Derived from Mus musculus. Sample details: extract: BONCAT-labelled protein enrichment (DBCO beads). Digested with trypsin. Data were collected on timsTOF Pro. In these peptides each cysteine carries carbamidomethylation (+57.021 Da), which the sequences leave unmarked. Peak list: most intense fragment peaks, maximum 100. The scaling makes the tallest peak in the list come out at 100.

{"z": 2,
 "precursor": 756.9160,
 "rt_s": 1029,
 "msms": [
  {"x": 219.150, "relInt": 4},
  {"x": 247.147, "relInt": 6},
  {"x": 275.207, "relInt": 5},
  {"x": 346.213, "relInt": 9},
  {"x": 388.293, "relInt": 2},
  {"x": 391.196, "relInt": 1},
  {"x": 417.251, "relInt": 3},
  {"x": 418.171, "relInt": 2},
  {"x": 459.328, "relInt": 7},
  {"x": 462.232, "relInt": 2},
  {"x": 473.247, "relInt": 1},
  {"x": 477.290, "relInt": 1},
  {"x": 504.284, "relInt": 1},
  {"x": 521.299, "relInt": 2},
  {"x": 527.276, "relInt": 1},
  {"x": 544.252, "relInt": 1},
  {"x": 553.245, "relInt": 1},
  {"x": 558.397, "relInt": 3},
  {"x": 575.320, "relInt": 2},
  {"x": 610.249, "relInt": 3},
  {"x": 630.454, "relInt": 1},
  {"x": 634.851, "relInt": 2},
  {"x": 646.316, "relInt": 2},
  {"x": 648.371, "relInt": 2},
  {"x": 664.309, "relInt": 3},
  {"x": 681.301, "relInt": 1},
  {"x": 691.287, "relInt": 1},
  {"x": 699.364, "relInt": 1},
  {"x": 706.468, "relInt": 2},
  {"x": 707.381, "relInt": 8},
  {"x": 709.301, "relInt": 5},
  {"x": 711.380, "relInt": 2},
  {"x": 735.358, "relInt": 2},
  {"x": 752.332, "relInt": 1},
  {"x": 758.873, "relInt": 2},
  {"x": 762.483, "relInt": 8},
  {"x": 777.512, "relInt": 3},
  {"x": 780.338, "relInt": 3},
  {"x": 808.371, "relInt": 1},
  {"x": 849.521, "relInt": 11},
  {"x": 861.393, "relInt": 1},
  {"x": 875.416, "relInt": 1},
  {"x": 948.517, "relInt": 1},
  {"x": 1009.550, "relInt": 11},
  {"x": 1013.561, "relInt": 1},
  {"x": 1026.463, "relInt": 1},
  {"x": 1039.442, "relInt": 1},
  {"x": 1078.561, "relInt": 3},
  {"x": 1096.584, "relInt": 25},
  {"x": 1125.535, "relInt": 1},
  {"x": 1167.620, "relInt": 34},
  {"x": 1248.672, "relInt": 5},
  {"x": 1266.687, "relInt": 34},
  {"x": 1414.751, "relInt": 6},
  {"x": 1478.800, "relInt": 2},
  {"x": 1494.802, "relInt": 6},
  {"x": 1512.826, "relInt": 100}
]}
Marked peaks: a2+ at 219.150; b2+ at 247.147; y2+ at 275.207; b3+ at 346.213; y3+ at 388.293; int(SGFV) at 391.196; b4+ at 417.251; y4+ at 459.328; b5+ at 504.284; y5+ at 558.397; b6+ at 664.309; y13++ at 707.381; y7+ at 762.483; b8+ at 808.371; y8+ at 849.521; y9+ at 1009.550; y10-H2O+ at 1078.561; y10+ at 1096.584; b11+ at 1125.535; y11+ at 1167.620; y12-H2O+ at 1248.672; y12+ at 1266.687; precursor+ at 1512.826
Sequences that fit:
- VFVASCSGFVAIKK, probability 99%
Formula: C70H113N17O18S; Calculated mass: 1511.8170 Da; Explained intensity: 81%; Source protein: SH3 domain-binding glutamic acid-rich-like protein 2 (Sh3bgrl2, Q8BG73); Location: 5-18; Organism: Mus musculus; Observed mass: 1511.817 Da; Stretches of unproven order: none